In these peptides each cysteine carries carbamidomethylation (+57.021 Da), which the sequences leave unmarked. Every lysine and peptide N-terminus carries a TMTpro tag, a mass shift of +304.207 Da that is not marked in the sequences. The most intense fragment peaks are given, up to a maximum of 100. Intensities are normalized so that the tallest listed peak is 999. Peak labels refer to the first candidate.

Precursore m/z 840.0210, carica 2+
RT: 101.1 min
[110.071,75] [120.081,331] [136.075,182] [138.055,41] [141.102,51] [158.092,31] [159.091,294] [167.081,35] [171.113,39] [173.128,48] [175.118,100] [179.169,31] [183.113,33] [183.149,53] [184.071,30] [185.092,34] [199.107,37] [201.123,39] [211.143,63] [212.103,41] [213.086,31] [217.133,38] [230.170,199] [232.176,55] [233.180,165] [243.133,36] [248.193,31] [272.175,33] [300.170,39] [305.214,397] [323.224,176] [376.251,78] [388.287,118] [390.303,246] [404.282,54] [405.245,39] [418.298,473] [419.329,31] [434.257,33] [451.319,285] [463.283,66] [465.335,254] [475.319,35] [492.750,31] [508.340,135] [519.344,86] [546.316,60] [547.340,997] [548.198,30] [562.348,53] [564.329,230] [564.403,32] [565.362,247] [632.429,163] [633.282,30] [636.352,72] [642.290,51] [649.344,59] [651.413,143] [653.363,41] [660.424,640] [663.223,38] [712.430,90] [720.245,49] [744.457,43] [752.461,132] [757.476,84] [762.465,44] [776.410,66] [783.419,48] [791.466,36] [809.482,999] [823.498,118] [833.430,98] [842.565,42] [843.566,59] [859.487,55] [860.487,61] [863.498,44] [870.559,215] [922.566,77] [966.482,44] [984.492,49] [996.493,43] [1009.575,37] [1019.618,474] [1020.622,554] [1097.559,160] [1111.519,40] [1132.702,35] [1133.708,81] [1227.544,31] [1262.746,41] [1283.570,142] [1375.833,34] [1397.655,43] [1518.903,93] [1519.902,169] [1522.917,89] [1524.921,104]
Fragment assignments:
  451.319 y_1 +K
  508.340 y_2 +G
  565.362 y_3 +G
  712.430 y_4 +F
  809.482 y_5 +P
  405.245 y_5^2
  922.566 y_6 +L
  1019.618 y_7 +P
  1132.702 y_8 +I
  418.298 b_1 +I
  547.340 b_2 +E
  660.424 b_3 +I
  757.476 b_4 +P
  870.559 b_5 +L
  390.303 a_1
  519.344 a_2
  632.429 a_3
  842.565 a_5
  183.149 internal IP-CO
  211.143 internal IP
  243.133 internal EI
  120.081 Imm-F
  305.214 cleaved tag
  1020.622 y_7 isotope
What it could be:
  IEIPLPFGGK, probability 99%
PTMs: only the fixed ones
Chemical formula: C68[13C]14H133N13[15N]4O19
Theoretical neutral mass: 1678.0315 Da
Intensity explained: 55%
Bonds covered: 9 of 9
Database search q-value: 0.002
Organism: Homo sapiens
Measured neutral mass: 1678.027 Da

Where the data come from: Sampled organism(s): Homo sapiens. Protein digestion was performed with trypsin. The mass spectrometer used was Orbitrap Exploris 480, with HCD as the fragmentation method.